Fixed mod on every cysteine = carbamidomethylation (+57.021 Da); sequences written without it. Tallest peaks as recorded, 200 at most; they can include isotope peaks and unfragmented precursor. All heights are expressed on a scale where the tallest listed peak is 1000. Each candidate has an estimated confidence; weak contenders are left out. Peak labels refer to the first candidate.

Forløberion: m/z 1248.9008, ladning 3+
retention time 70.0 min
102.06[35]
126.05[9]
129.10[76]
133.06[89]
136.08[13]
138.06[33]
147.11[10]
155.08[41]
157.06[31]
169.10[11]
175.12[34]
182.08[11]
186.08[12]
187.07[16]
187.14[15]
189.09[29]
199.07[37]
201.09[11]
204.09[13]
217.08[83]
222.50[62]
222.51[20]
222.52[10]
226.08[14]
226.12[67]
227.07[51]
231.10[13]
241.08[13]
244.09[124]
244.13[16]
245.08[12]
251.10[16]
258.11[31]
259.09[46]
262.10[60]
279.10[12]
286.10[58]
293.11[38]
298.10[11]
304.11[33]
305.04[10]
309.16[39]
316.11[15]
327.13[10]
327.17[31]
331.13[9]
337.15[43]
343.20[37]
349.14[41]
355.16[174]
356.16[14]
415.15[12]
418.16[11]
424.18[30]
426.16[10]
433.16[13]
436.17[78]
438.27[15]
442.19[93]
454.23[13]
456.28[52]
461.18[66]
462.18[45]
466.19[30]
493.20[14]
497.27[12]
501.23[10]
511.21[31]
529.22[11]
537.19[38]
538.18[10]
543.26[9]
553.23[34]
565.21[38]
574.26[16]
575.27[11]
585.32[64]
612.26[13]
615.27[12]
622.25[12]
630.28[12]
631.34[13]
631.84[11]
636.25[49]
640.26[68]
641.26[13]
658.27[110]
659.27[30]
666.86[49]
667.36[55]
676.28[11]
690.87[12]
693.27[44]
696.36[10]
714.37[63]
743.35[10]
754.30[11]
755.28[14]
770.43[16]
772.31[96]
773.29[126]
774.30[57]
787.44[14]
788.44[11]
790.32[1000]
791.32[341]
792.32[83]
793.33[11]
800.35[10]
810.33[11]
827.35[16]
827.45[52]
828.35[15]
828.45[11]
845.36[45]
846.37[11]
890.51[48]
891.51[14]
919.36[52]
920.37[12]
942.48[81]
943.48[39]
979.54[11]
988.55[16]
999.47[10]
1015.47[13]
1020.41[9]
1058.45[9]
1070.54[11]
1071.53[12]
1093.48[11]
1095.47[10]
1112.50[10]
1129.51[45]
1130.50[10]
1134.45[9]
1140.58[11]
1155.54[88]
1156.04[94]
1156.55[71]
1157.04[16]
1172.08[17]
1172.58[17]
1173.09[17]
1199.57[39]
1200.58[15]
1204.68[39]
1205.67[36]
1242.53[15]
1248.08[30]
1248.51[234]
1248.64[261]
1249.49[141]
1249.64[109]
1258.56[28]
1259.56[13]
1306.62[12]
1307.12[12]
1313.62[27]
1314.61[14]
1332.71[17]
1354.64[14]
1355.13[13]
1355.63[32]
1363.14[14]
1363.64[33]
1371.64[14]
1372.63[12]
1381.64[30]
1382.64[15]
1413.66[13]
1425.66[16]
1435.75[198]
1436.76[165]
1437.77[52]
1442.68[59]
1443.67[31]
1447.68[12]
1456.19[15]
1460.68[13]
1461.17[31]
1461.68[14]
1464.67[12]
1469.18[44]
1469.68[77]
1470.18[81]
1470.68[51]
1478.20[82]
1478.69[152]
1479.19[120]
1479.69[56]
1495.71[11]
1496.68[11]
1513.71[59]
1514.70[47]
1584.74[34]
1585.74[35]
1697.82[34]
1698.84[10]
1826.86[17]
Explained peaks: 790.32 [y8] | 791.32 [y8 iso1] | 355.16 [int EPGA] | 1478.69 [b26++ iso1] | 773.29 [y8-NH3] | 244.09 [y2-H2O] | 1479.19 [b26++ iso2] | 772.31 [y8-H2O] | 442.19 [int NTEP] | 133.06 [y1] | 217.08 [int ES] | 792.32 [y8 iso2] | 1478.20 [b26++] | 1470.18 [b26-H2O++ iso2] | 942.48 [b8] | 436.17 [y4] | 1469.68 [b26-H2O++ iso1] | 226.12 [int PGA] | 585.32 [b5] | 714.37 [b6] | 262.10 [y2] | 1442.68 [b12] | 1513.71 [b13] | 286.10 [int ESS-H2O] | 774.30 [y8-NH3 iso1] | 1479.69 [b26++ iso3] | 456.28 [b4] | 827.45 [b7] | 919.36 [y9] | 1470.68 [b26-H2O++ iso3] | 636.25 [y6] | 1514.70 [b13 iso1] | 259.09 [int EE] | 1469.18 [b26-H2O++] | 693.27 [y7] | 349.14 [y3] | 155.08 [int PG] | 943.48 [b8 iso1] | 1199.57 [b10] | 565.21 [y5] | 199.07 [int ES-H2O] | 343.20 [b3] | 102.06 [E immonium] | 1585.74 [b14 iso1] | 1697.82 [b15] | 1584.74 [b14] | 304.11 [int ESS] | 1363.64 [b24++ iso1] | 258.11 [int QE] | 1443.67 [b12 iso1] | 189.09 [int ES-CO] | 1313.62 [b11] | 1826.86 [b16] | 244.13 [int DK] | 1200.58 [b10 iso1] | 438.27 [b4-H2O] | 1314.61 [b11 iso1] | 1363.14 [b24++] | 356.16 [int EPGA iso1] | 1354.64 [b24-NH3++] | 241.08 [int EE-H2O] | 433.16 [int ESSE] | 1413.66 [b25++] | 231.10 [int TE] | 245.08 [y2-NH3] | 920.37 [y9 iso1] | 828.45 [b7 iso1] | 418.16 [y4-H2O] | 1496.68 [b13-NH3] | 793.33 [y8 iso3] | 1070.54 [b9] | 529.22 [int PGAESS] | 201.09 [int EA] | 696.36 [b6-H2O] | 999.47 [b18++] | 501.23 [int KNEE] | 331.13 [y3-H2O] | 1020.41 [y10] | 1134.45 [y11]
Peptide matches: {"VDKIEELDQENEAALENGIKNEENTEPGAESSEN": "99%"}
Modified residues: none; Explained intensity: 56%; Cleavages seen: 26 of 33; Protein match: Matrin-3 (MATR3, P43243); Taxon: Homo sapiens; Order taken from the database: V1-K3, N17-G18, I19-E23

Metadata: The material is from Homo sapiens. The experiment used HCD for fragmentation.